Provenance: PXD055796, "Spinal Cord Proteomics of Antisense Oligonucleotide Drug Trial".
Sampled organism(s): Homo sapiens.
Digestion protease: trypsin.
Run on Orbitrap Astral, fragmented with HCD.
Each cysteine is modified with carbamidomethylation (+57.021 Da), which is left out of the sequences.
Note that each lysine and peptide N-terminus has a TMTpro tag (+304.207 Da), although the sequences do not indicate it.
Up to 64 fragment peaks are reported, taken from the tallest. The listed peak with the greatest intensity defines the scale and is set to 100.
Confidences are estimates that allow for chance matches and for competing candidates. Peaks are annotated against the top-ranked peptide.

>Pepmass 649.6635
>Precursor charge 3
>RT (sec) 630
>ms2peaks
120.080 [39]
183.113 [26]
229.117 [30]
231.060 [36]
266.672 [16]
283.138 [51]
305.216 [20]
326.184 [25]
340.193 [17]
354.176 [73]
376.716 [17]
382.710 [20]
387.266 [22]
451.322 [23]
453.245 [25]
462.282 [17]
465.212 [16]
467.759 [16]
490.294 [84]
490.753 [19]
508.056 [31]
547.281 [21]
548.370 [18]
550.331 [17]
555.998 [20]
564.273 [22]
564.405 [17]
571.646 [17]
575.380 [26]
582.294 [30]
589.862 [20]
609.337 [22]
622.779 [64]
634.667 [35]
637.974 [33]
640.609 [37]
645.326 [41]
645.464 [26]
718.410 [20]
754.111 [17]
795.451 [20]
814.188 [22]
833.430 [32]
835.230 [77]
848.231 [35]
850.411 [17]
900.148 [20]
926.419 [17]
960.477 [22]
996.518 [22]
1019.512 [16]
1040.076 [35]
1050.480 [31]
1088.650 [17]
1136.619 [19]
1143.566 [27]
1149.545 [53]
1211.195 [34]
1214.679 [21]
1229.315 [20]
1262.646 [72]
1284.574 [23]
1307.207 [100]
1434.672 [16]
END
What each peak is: 229.117 (y(2)-H2O); 305.216 (cleaved tag); 490.294 (b(2)); 575.380 (a(3)); 718.410 (b(4)); 833.430 (b(5)); 1050.480 (b(7)); 1149.545 (b(8))
Sequence: NAIDDGCVVPGAGAVEV, likely
Precursor neutral mass: 1945.969 Da